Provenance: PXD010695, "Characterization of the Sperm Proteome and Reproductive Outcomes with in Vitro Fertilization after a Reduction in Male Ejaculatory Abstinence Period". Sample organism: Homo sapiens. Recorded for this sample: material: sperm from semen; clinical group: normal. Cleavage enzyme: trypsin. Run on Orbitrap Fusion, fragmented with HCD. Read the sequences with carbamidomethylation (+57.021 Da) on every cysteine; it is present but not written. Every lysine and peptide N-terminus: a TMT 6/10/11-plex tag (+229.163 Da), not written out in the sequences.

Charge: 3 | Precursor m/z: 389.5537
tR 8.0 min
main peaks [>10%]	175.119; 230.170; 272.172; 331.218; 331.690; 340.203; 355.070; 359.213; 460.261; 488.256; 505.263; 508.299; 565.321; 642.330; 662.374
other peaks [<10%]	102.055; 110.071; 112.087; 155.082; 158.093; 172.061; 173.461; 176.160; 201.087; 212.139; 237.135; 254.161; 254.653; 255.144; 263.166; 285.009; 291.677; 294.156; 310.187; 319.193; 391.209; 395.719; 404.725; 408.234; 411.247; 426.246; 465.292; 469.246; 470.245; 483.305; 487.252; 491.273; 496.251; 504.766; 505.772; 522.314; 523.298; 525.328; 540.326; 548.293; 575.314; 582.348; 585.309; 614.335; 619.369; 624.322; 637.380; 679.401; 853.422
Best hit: EEPGPRPR
Match confidence: very high
Modified residues: only the fixed ones | Elemental formula: C47[13C]4H84N15[15N]O15 | Calculated monoisotopic mass: 1165.6407 Da | Mass error: -1.2 ppm | Matched intensity: 79% | Bond coverage: 6 of 7 | Species: Homo sapiens | Neutral mass: 1165.639 Da
Peak labels: 102.055 imm(E), 112.087 imm(R-NH3), 155.082 int. PG, 158.093 y1-NH3, 175.119 y1, 230.170 tag ion, 254.161 y2-H2O, 254.653 y4-NH3 2+, 255.144 y2-NH3, 263.166 y4 2+, 272.172 y2, 291.677 y5 2+, 331.218 a1, 331.690 y6-NH3 2+, 340.203 y6 2+, 359.213 b1, 395.719 y7-H2O 2+, 404.725 y7 2+, 408.234 int. PGPR, 411.247 y3-NH3, 460.261 a2, 470.245 b2-H2O, 488.256 b2, 508.299 y4-NH3, 525.328 y4, 565.321 y5-NH3, 582.348 y5, 585.309 b3, 614.335 a4, 624.322 b4-H2O, 642.330 b4, 662.374 y6-NH3, 679.401 y6